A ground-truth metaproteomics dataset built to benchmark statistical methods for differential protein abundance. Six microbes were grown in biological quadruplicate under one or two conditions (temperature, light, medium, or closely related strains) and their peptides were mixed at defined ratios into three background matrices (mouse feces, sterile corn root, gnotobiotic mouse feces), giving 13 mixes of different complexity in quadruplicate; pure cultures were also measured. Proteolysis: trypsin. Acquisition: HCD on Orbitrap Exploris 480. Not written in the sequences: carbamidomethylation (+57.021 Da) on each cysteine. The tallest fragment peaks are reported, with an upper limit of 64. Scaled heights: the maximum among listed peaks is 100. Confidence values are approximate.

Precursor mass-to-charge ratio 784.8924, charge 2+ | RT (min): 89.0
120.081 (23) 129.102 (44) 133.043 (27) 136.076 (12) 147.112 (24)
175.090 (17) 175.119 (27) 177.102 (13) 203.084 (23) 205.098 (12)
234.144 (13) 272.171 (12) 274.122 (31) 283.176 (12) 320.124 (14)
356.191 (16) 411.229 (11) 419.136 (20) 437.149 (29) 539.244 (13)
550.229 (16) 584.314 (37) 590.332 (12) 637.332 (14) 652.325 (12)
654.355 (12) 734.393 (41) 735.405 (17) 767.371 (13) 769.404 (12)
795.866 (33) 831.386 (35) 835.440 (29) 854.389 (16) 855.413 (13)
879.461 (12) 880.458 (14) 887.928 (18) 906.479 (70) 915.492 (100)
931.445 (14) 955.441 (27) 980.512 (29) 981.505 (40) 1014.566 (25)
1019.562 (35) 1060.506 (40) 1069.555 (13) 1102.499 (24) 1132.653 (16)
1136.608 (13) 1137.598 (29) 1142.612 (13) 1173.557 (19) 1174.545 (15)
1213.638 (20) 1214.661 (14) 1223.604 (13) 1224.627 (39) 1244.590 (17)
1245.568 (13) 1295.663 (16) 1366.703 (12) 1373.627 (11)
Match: EFCLIATPHDLPR
Est. probability: 90%
PTMs: only the fixed ones
Mass error: -7.3 ppm
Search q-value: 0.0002
Measured neutral mass: 1567.770 Da
Assignments:
120.081 (23)(immonium F) 129.102 (44)(unknown) 133.043 (27)(immonium C(cam)) 136.076 (12)(unknown) 147.112 (24)(unknown)
175.090 (17)(unknown) 175.119 (27)(y1) 177.102 (13)(unknown) 203.084 (23)(unknown) 205.098 (12)(unknown)
234.144 (13)(unknown) 272.171 (12)(y2) 274.122 (31)(unknown) 283.176 (12)(unknown) 320.124 (14)(unknown)
356.191 (16)(unknown) 411.229 (11)(unknown) 419.136 (20)(b3-H2O) 437.149 (29)(b3) 539.244 (13)(unknown)
550.229 (16)(b4) 584.314 (37)(unknown) 590.332 (12)(unknown) 637.332 (14)(unknown) 652.325 (12)(unknown)
654.355 (12)(unknown) 734.393 (41)(y6) 735.405 (17)(unknown) 767.371 (13)(unknown) 769.404 (12)(unknown)
795.866 (33)(unknown) 831.386 (35)(unknown) 835.440 (29)(y7) 854.389 (16)(unknown) 855.413 (13)(unknown)
879.461 (12)(unknown) 880.458 (14)(unknown) 887.928 (18)(unknown) 906.479 (70)(y8) 915.492 (100)(unknown)
931.445 (14)(unknown) 955.441 (27)(unknown) 980.512 (29)(unknown) 981.505 (40)(unknown) 1014.566 (25)(unknown)
1019.562 (35)(y9) 1060.506 (40)(unknown) 1069.555 (13)(unknown) 1102.499 (24)(unknown) 1132.653 (16)(y10)
1136.608 (13)(unknown) 1137.598 (29)(unknown) 1142.612 (13)(unknown) 1173.557 (19)(unknown) 1174.545 (15)(unknown)
1213.638 (20)(unknown) 1214.661 (14)(unknown) 1223.604 (13)(unknown) 1224.627 (39)(unknown) 1244.590 (17)(unknown)
1245.568 (13)(unknown) 1295.663 (16)(unknown) 1366.703 (12)(unknown) 1373.627 (11)(unknown)
Probably co-isolated: LGGQAQVPEVTGVWK (2+), giving y1 147.112, b4 356.191, y5 590.332, b7 654.355, y8 915.492, y9 1014.566, y10 1142.612